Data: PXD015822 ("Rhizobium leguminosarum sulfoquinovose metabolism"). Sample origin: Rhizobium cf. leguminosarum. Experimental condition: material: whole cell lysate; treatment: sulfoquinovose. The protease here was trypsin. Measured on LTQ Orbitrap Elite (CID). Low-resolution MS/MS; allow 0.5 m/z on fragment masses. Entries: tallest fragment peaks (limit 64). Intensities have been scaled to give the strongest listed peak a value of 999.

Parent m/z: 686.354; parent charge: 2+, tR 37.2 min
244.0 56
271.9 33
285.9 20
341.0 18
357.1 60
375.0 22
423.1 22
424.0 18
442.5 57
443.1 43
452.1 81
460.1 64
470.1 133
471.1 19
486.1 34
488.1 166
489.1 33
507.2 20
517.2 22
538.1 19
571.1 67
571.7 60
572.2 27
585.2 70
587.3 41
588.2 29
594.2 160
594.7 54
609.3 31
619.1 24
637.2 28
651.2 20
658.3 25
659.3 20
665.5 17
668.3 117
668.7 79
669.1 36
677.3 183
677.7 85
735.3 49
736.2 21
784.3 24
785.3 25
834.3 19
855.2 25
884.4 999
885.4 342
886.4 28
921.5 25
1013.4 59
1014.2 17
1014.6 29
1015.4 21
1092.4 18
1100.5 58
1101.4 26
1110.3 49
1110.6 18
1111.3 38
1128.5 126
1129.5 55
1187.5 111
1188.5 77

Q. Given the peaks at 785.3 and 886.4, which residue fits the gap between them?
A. Gap of 101.1 observed, consistent with residue mass 101.0 for threonine (T).

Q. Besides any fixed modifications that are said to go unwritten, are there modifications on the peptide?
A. Modifications to report: none.

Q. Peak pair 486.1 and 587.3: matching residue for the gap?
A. It works out to 101.2, which fits threonine (T) (residue mass 101.0).

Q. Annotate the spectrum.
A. 357.1 [y3 +IPK], 486.1 [y4 +E], 587.3 [y5 +T], 658.3 [y6 +A], 884.4 [y8 +PE], 1013.4 [y9 +E], 507.2 [y9++], 1187.5 [y11 +SS], 594.2 [y11++], 271.9 [b3 +ALS], 488.1 [b5 +SE], 585.2 [b6 +P], 785.3 [b8 +EA], 886.4 [b9 +T], 1128.5 [b11 +EI], 470.1 [b5-H2O], 460.1 [a5], 677.3 [p-H2O++], 471.1 [b5-H2O isotope], 489.1 [b5 isotope], 885.4 [y8 isotope], 1014.2 [y9 isotope], 1129.5 [b11 isotope], 1188.5 [y11 isotope]

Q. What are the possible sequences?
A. {"ALSSEPEATEIPK": 0.99}

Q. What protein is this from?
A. Tetratricopeptide (TPR) repeat protein (GGE16_000683, A0AAE2MGG1, Rhizobium leguminosarum), residues 545 to 557.

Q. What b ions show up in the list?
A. b3, b5, b6, b8, b9 and b11.

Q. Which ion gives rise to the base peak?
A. The peak at m/z 884.4 is y8: the last 8 residues (PEATEIPK), charge 1+.